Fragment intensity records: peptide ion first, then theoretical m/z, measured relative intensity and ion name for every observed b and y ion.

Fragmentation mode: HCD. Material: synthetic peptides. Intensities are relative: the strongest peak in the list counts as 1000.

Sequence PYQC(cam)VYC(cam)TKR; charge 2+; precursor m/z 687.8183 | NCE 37
175.12 | 417 y1
261.12 | 462 b2
303.21 | 103 y2
389.18 | 281 b3
404.26 | 115 y3
493.73 | 27 y7 2+
564.29 | 254 y4
639.29 | 56 y9 2+
727.36 | 683 y5
826.42 | 423 y6
986.45 | 1000 y7
1114.51 | 774 y8
1277.58 | 426 y9

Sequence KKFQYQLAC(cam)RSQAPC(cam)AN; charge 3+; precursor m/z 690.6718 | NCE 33
129.10 | 359 b2 2+
133.06 | 1000 y1
204.10 | 323 y2
257.20 | 133 b2
364.13 | 126 y3
404.27 | 64 b3
412.23 | 17 b6 2+
461.18 | 375 y4
468.77 | 22 b7 2+
504.29 | 42 b8 2+
532.22 | 64 y5
532.22 | 64 y9 2+
532.32 | 32 b4
662.35 | 42 b10 2+
695.39 | 54 b5
705.87 | 70 b11 2+
769.90 | 413 b12 2+
805.42 | 950 b13 2+
823.45 | 51 b6
853.94 | 50 b14 2+
903.41 | 44 y8
933.96 | 143 b15 2+
936.53 | 25 b7
969.48 | 87 b16 2+
1063.44 | 19 y9
1134.48 | 15 y10

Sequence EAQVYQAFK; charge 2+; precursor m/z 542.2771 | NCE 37
147.11 | 974 y1
201.09 | 282 b2
294.18 | 736 y2
328.67 | 38 y5 2+
329.15 | 193 b3
365.22 | 852 y3
493.28 | 368 y4
656.34 | 1000 y5
755.41 | 447 y6
883.47 | 62 y7
954.50 | 13 y8

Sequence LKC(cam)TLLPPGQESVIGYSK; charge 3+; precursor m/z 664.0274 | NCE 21
147.11 | 17 y1
234.14 | 40 y2
397.21 | 13 y3
413.75 | 200 b7 2+
454.23 | 74 y4
462.27 | 41 b8 2+
490.78 | 22 b9 2+
503.26 | 6 b4
505.76 | 16 y9 2+
554.81 | 63 b10 2+
567.31 | 64 y5
582.80 | 1000 y11 2+
619.33 | 81 b11 2+
631.32 | 45 y12 2+
662.85 | 23 b12 2+
712.38 | 25 b13 2+
729.43 | 20 b6
753.41 | 83 y7
768.93 | 12 b14 2+
797.44 | 9 b15 2+
826.49 | 428 b7
878.97 | 10 b16 2+
882.46 | 79 y8
980.56 | 14 b9
1010.52 | 21 y9
1067.54 | 48 y10
1164.59 | 180 y11

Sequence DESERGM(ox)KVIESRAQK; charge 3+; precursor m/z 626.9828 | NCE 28
147.11 | 186 y1
245.08 | 245 b2
275.17 | 61 y2
416.24 | 151 y7 2+
465.77 | 224 y8 2+
475.21 | 179 b8 2+
524.74 | 898 b9 2+
581.28 | 412 b10 2+
645.80 | 137 b11 2+
718.38 | 481 y6
817.94 | 225 y14 2+
821.31 | 98 b7
831.47 | 1000 y7
866.92 | 356 b15 2+
930.54 | 145 y8
949.40 | 164 b8

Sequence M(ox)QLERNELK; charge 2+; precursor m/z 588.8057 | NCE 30
147.11 | 946 y1
260.20 | 952 y2
276.10 | 364 b2
389.19 | 198 b3
394.69 | 46 b6 2+
459.21 | 696 b7 2+
515.29 | 151 y8 2+
518.23 | 55 b4
659.38 | 187 y5
674.33 | 52 b5
788.43 | 410 y6
901.51 | 640 y7
917.41 | 1000 b7
1029.57 | 75 y8
1030.50 | 597 b8

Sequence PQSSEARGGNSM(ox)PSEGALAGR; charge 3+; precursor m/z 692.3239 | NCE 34
175.12 | 132 y1
226.12 | 702 b2
232.14 | 74 y2
303.18 | 79 y3
313.15 | 98 b3
416.26 | 71 y4
429.23 | 302 y9 2+
487.30 | 88 y5
536.24 | 137 b11 2+
544.32 | 404 y6
609.76 | 45 b12 2+
660.30 | 76 y14 2+
673.36 | 245 y7
760.39 | 278 y8
773.87 | 152 y16 2+
838.39 | 53 y17 2+
857.45 | 1000 y9
881.91 | 177 y18 2+
925.43 | 794 y19 2+
984.45 | 54 b10
989.46 | 338 y20 2+
1071.48 | 73 b11
1218.52 | 62 b12

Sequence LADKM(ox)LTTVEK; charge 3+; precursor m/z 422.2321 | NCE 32
147.11 | 984 y1
185.13 | 364 b2
276.16 | 532 y2
300.16 | 113 b3
375.22 | 293 y3
428.25 | 104 b4
476.27 | 541 y4
483.27 | 414 y8 2+
540.78 | 452 y9 2+
575.29 | 252 b5
576.30 | 1000 y10 2+
577.32 | 558 y5
690.40 | 315 y6
837.44 | 319 y7

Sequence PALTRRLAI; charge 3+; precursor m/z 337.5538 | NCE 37
132.10 | 270 y1
169.10 | 109 b2
203.14 | 123 y2
270.17 | 9 b5 2+
282.18 | 38 b3
314.72 | 22 y5 2+
348.22 | 48 b6 2+
365.24 | 1000 y6 2+
404.76 | 8 b7 2+
421.78 | 72 y7 2+
457.30 | 326 y8 2+
472.32 | 108 y4
539.33 | 30 b5
628.43 | 8 y5
695.43 | 69 b6
729.47 | 20 y6
808.52 | 6 b7

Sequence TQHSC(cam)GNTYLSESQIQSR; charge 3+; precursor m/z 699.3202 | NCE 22
175.12 | 50 y1
230.11 | 13 b2
262.15 | 186 y2
316.18 | 11 y5 2+
359.70 | 40 y6 2+
367.17 | 13 b3
390.21 | 280 y3
393.15 | 8 b7 2+
424.22 | 14 y7 2+
443.68 | 96 b8 2+
467.73 | 133 y8 2+
503.29 | 330 y4
524.28 | 171 y9 2+
525.21 | 339 b9 2+
581.75 | 345 b10 2+
605.81 | 47 y10 2+
625.27 | 138 b11 2+
631.35 | 198 y5
656.33 | 13 y11 2+
689.79 | 154 b12 2+
718.38 | 578 y6
733.30 | 116 b13 2+
785.30 | 47 b7
797.33 | 151 b14 2+
847.43 | 307 y7
853.88 | 127 b15 2+
886.35 | 210 b8
917.90 | 67 b16 2+
934.46 | 1000 y8
961.42 | 14 b17 2+
1047.54 | 357 y9
1049.41 | 310 b9
1162.49 | 207 b10
1210.61 | 42 y10
1249.53 | 12 b11

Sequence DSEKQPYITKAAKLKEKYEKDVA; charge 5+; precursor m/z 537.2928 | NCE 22
203.07 | 128 b2
294.63 | 63 b5 2+
343.16 | 56 b6 2+
362.68 | 35 y6 2+
408.23 | 65 y10 3+
424.69 | 75 b7 2+
460.20 | 82 b4
481.23 | 57 b8 2+
525.29 | 138 b14 3+
540.98 | 61 y14 3+
574.66 | 480 y15 3+
588.26 | 298 b5
612.36 | 1000 y16 3+
653.70 | 55 b17 3+
666.71 | 147 y17 3+
685.32 | 61 b6
699.06 | 268 y18 3+
848.38 | 53 b7

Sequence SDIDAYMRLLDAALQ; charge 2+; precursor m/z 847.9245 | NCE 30
147.08 | 1000 y1
260.16 | 396 y2
431.18 | 123 b4
502.21 | 111 b5
647.31 | 330 b11 2+
682.83 | 207 b12 2+
952.42 | 149 b8
1065.50 | 199 b9
1178.59 | 297 b10
1293.61 | 384 b11
1435.69 | 756 b13
1548.77 | 168 b14

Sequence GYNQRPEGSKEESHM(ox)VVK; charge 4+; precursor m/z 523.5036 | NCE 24
147.11 | 18 y1
221.09 | 81 b2
310.15 | 20 b5 2+
335.14 | 7 b3
358.69 | 17 y6 2+
416.21 | 19 y11 3+
423.20 | 6 b7 2+
487.73 | 10 y8 2+
488.22 | 9 b13 3+
491.57 | 23 y13 3+
543.61 | 39 y14 3+
582.92 | 6 b15 3+
586.29 | 127 y15 3+
619.29 | 42 b5
623.81 | 12 y11 2+
624.31 | 1000 y16 3+
648.97 | 9 b17 3+
688.32 | 10 b12 2+
688.33 | 10 y12 2+
736.86 | 51 y13 2+
845.39 | 10 b7
845.42 | 10 y7